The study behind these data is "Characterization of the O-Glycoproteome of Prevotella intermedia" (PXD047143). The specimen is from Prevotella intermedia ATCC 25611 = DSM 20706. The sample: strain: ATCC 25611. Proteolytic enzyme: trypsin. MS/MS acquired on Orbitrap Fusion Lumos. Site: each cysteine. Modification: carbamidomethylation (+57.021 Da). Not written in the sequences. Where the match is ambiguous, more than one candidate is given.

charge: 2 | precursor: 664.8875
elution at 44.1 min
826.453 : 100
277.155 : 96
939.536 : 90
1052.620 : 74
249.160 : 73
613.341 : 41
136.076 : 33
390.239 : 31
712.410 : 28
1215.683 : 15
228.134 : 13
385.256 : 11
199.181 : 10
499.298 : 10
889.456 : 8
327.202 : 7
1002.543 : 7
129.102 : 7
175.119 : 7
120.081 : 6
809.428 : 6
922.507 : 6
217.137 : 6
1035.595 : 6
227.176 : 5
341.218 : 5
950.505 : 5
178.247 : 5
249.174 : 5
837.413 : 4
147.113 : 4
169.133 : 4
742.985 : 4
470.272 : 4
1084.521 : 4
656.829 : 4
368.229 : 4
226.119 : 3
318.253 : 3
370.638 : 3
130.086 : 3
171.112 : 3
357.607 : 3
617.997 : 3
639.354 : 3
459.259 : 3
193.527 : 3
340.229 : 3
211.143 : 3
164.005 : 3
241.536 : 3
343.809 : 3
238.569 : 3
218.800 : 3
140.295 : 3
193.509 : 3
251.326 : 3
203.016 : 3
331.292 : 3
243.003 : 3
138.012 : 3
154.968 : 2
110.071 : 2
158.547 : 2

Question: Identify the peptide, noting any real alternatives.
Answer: IYLLNVNNPLR (prob. 99%)

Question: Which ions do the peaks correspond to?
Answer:
  826.453 y7
  277.155 b2
  939.536 y8
  1052.620 y9
  249.160 a2
  613.341 y5
  136.076 imm Y
  390.239 b3
  712.410 y6
  1215.683 y10
  228.134 int LN
  385.256 y3
  199.181 int LL-CO
  499.298 y4
  327.202 int LNV
  175.119 y1
  809.428 y7-NH3
  922.507 y8-NH3
  1035.595 y9-NH3
  227.176 int LL
  341.218 int LLN
  470.272 y8(2+)
  368.229 y3-NH3
  211.143 int PL